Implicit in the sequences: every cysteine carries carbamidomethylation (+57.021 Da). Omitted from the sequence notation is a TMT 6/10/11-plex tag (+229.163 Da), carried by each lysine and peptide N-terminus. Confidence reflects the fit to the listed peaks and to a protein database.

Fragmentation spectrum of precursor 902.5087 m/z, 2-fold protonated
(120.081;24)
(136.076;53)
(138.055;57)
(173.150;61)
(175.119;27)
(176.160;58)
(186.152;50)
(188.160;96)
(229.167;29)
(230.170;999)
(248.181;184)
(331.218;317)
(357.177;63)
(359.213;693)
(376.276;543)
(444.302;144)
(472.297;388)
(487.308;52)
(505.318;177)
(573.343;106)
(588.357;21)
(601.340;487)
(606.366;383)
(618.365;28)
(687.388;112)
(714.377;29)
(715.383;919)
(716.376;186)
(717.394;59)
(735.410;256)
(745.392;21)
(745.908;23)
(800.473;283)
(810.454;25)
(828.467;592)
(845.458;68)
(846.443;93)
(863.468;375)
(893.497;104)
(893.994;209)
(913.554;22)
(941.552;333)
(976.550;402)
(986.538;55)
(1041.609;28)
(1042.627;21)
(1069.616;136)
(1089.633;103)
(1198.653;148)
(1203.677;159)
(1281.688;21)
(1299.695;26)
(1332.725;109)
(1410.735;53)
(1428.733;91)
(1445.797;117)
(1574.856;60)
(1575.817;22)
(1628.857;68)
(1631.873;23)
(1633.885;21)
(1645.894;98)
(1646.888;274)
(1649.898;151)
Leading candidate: ELENIIQETEK (confidence 0.99)
Formula: C73[13C]8H136N16[15N]2O27 | Monoisotopic mass: 1803.0031 Da | Share of listed intensity explained: 84% | Bond coverage: 10 of 10 | Source protein: Protein OS-9 (OS9, Q13438) | Location: 463-473 | Observed mass: 1803.003 Da
Peak identities:
m/z 230.170: cleaved tag
m/z 331.218: a1
m/z 357.177: int. LEN
m/z 359.213: b1
m/z 376.276: y1
m/z 444.302: a2
m/z 472.297: b2
m/z 487.308: y2-H2O
m/z 505.318: y2
m/z 573.343: a3
m/z 588.357: y3-H2O
m/z 601.340: b3
m/z 606.366: y3
m/z 687.388: a4
m/z 715.383: b4
m/z 717.394: y4-H2O
m/z 735.410: y4
m/z 800.473: a5
m/z 810.454: b5-H2O
m/z 828.467: b5
m/z 845.458: y5-H2O
m/z 846.443: y5-NH3
m/z 863.468: y5
m/z 893.497: precursor-H2O++
m/z 893.994: precursor-NH3++
m/z 913.554: a6
m/z 941.552: b6
m/z 976.550: y6
m/z 1041.609: a7
m/z 1069.616: b7
m/z 1089.633: y7
m/z 1198.653: b8
m/z 1203.677: y8
m/z 1281.688: b9-H2O
m/z 1299.695: b9
m/z 1332.725: y9
m/z 1410.735: b10-H2O
m/z 1428.733: b10
m/z 1445.797: y10

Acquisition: Material from Homo sapiens was analysed. Recorded for this sample: material: lung tissue; clinical group: never-smoker lung adenocarcinoma without EGFR or ALK alteration; extract: tryptic peptides, high-pH reversed-phase fraction, global proteome; fraction: 23. Cleaved with trypsin. Run on Q Exactive, fragmented with HCD.